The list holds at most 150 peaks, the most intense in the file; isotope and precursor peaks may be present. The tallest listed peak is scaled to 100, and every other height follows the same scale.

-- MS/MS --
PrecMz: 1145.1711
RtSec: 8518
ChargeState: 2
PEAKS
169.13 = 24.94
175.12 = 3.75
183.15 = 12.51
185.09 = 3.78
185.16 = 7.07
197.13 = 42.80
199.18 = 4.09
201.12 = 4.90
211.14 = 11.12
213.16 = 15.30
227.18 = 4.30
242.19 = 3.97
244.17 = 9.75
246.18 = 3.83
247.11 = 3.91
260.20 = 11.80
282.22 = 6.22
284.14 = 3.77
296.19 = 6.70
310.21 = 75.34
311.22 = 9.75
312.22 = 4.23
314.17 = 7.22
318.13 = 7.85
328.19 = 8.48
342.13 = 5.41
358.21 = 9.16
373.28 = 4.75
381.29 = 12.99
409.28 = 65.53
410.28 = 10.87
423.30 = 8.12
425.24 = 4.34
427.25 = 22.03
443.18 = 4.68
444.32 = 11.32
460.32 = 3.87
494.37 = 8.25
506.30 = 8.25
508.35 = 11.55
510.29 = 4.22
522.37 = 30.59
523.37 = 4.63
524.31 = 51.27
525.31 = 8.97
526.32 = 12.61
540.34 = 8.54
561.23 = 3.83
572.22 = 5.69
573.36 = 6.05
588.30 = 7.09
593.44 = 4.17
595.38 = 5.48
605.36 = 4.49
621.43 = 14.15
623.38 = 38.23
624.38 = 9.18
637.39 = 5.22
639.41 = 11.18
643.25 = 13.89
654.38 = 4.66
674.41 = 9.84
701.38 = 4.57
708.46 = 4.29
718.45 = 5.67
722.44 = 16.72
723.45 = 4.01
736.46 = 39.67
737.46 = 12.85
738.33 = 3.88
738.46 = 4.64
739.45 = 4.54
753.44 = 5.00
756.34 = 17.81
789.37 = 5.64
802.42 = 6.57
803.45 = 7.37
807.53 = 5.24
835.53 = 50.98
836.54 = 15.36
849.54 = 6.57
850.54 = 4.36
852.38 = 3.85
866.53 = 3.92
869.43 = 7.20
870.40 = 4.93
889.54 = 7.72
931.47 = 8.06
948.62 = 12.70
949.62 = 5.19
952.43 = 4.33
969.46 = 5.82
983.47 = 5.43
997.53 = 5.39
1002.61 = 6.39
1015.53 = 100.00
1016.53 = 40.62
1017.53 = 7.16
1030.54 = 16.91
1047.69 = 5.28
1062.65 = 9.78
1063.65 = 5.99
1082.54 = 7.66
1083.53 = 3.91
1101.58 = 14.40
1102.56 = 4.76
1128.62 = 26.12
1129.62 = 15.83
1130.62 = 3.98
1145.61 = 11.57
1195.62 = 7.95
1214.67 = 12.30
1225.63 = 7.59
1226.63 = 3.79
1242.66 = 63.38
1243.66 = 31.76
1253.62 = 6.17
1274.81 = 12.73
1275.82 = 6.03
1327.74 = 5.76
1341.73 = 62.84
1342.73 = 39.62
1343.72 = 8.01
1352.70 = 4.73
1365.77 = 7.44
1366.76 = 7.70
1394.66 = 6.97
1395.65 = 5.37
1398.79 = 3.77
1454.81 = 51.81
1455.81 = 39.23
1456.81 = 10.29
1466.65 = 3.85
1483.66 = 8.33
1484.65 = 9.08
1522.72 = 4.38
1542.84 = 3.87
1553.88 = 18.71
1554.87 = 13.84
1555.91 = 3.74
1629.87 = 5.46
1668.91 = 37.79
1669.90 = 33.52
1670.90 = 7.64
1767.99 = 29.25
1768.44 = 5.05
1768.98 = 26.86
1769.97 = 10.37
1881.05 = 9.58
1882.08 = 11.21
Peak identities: y9 (1015.53); b3 (310.21); b4 (409.28); y11 (1242.66); y12 (1341.73); y13 (1454.81); internal PVIVD (524.31); b8 (835.53); internal PV (197.13); y9 iso1 (1016.53); b7 (736.46); y12 iso1 (1342.73); y13 iso1 (1455.81); internal PVIVDV (623.38); y15 (1668.91); y15 iso1 (1669.90); y11 iso1 (1243.66); b5 (522.37); y16 (1767.99); y16 iso1 (1768.98); y10 (1128.62); internal PV-CO (169.13); internal VIVD (427.25); y14 (1553.88); y10 iso1 (1129.62); b8 iso1 (836.54); b2 (213.16); b6 (621.43); y14 iso1 (1554.87); a4 (381.29); b7 iso1 (737.46); b12 (1274.81); b9 (948.62); internal LP-CO (183.15); y2 (260.20); y4 (444.32); internal LP (211.14); b4 iso1 (410.28); y16 iso2 (1769.97); y13 iso2 (1456.81); y6 (674.41); b3 iso1 (311.22); y17 (1881.05); internal PVIVDV iso1 (624.38); internal PVIVD iso1 (525.31); internal IVD (328.19); a5 (494.37); internal LPVI (423.30); y15 iso2 (1670.90); y11-NH3 (1225.63); y7 (803.45); internal VDV (314.17); y9 iso2 (1017.53); a2 (185.16); a3 (282.22); y5 (573.36); b12 iso1 (1275.82); internal PDETE (572.22); b7-H2O (718.45); internal PDE (342.13); y9-H2O (997.53); b10 (1047.69); a8 (807.53); b9 iso1 (949.62); y3 (373.28); internal PDET (443.18); b7 iso2 (738.46); b5 iso1 (523.37); internal IL (227.18); a7 (708.46); a6 (593.44); internal IL-CO (199.18); y10 iso2 (1130.62); y2-H2O (242.19); y11-NH3 iso1 (1226.63)
Proposed peptide: VLPVIVDVIVNLPDETEAILK, probability 0.99
Modifications: none; Monoisotopic mass: 2288.3243 Da; Explained intensity: 74%; Backbone bonds with an ion: 17 of 20; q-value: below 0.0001; Precursor neutral mass: 2288.328 Da

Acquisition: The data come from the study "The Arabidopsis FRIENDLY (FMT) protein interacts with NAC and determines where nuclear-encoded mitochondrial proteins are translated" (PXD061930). The sample was taken from Arabidopsis thaliana. Recorded for this sample: material: seedlings; time: 8 days growth, 6 h biotin labelling; medium: liquid medium; extract: streptavidin-purified biotinylated proteins, on-bead trypsin digest. Digestion protease: trypsin. Data were collected on Q Exactive Plus.